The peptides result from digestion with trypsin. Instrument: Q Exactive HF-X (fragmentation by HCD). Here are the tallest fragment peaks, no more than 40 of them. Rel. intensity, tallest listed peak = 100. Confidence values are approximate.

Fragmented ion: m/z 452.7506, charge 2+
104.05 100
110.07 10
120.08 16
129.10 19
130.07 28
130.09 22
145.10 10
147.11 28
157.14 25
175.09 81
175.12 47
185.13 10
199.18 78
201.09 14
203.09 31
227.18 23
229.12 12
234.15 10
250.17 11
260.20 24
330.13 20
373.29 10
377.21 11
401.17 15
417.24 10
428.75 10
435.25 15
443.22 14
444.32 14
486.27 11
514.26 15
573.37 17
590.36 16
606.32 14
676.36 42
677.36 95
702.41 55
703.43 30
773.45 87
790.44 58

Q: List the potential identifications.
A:
1) MAEEALLK	near certain, 99%

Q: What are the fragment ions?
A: imm. M (104.05), y1-H2O (129.10), y1-NH3 (130.09), y1 (147.11), int(AL-CO) (157.14), a2 (175.09), int(AL) (185.13), int(LL-CO) (199.18), int(AE) (201.09), b2 (203.09), int(LL) (227.18), y2 (260.20), int(AEE) (330.13), y3 (373.29), int(AEEA) (401.17), int(EEAL) (443.22), y4 (444.32), y5 (573.37), y6 (702.41), y7 (773.45)

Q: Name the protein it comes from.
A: Peptide ABC transporter substrate-binding protein (KII88_05385, A0AB35G070, Leuconostoc gelidum), residues 498 to 505; it is shared, with other genes numbering 1.

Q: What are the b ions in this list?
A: b2.

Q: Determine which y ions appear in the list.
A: y1, y2, y3, y4, y5, y6 and y7.